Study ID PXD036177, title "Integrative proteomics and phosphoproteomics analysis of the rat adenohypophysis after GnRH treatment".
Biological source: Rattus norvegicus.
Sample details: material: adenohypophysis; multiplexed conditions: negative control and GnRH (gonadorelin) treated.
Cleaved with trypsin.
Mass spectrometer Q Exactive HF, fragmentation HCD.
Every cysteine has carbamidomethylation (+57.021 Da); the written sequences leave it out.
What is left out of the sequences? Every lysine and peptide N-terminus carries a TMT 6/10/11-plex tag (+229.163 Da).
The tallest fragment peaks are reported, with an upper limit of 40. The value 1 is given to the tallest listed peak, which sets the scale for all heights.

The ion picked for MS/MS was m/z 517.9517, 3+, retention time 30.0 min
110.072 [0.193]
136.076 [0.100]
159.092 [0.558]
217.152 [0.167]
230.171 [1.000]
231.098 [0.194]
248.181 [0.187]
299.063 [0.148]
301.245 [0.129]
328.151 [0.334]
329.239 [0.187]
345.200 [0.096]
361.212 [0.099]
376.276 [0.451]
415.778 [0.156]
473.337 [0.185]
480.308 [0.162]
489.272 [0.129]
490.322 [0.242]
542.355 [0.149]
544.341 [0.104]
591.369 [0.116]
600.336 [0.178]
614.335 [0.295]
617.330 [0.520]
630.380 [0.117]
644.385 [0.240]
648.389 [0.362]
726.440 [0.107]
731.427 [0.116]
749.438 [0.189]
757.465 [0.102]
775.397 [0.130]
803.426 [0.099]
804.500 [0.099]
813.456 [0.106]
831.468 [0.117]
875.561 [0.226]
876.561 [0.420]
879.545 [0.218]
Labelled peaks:
y_1 376.276
y_2 490.322
y_3 591.369
y_4 648.389
y_5 749.438
b_1 361.212
b_2 489.272
b_3 617.330
y_4-H2O 630.380
y_5-H2O 731.427
Imm-W 159.092
intact tag 230.171
Putative peptide: MQQWTGTNK
Confidence in the match: 0.99
Share of listed intensity explained: 45% | Bond coverage: 8 of 8 | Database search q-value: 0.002 | Protein match: Microtubule-associated protein 1B (Map1b, P15205) | Location: 438-446 | Protein's organism: Rattus norvegicus | Observed mass: 1550.833 Da | Residues the ladder does not order: none